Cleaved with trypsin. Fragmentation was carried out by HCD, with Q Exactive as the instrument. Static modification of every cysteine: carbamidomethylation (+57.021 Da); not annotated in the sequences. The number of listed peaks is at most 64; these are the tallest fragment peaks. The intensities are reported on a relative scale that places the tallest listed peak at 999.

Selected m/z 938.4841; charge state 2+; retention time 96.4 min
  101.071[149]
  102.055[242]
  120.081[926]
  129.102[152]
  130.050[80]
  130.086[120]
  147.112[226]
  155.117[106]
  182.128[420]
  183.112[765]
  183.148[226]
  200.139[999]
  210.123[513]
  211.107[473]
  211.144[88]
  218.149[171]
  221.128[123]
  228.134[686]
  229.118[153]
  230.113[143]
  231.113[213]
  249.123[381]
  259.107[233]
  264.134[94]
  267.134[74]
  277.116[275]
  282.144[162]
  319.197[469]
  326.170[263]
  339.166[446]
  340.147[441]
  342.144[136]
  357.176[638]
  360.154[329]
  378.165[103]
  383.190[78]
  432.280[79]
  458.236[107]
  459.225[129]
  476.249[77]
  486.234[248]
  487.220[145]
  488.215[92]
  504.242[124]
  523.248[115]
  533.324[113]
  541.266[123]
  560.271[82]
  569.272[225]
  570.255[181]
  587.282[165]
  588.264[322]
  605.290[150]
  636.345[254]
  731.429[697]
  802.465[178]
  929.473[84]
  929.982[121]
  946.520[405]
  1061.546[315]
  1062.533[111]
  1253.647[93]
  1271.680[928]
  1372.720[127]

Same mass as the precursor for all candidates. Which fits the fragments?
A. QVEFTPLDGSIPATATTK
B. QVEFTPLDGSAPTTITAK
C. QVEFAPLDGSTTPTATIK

B fits best.

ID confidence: 0.99
Peak identities: 200.139: a2 | 1271.680: y13 | 120.081: imm(F) | 731.429: y7 | 228.134: b2 | 357.176: b3 | 210.123: b2-H2O | 211.107: b2-NH3 | 319.197: y3 | 339.166: b3-H2O | 340.147: b3-NH3 | 946.520: y10 | 249.123: int. FT | 360.154: int. EFT-H2O | 588.264: b5-NH3 | 1061.546: y11 | 277.116: int. EF | 326.170: int. PLD | 636.345: y13 2+ | 486.234: b4-H2O | 102.055: imm(E) | 259.107: int. EF-H2O | 183.148: int. PL-CO | 147.112: y1 | 231.113: int. FT-H2O | 802.465: y8 | 218.149: y2 | 587.282: b5-H2O | 229.118: int. VE | 129.102: y1-H2O | 605.290: b5 | 101.071: a1 | 487.220: b4-NH3 | 1372.720: y14 | 504.242: b4 | 221.128: int. FT-CO | 929.982: precursor-H2O 2+ isotope | 130.086: y1-NH3 | 533.324: y5 | 378.165: int. EFT | 211.144: int. PL | 929.473: precursor-H2O 2+ | 432.280: y4 | 383.190: int. PLDG | 476.249: a4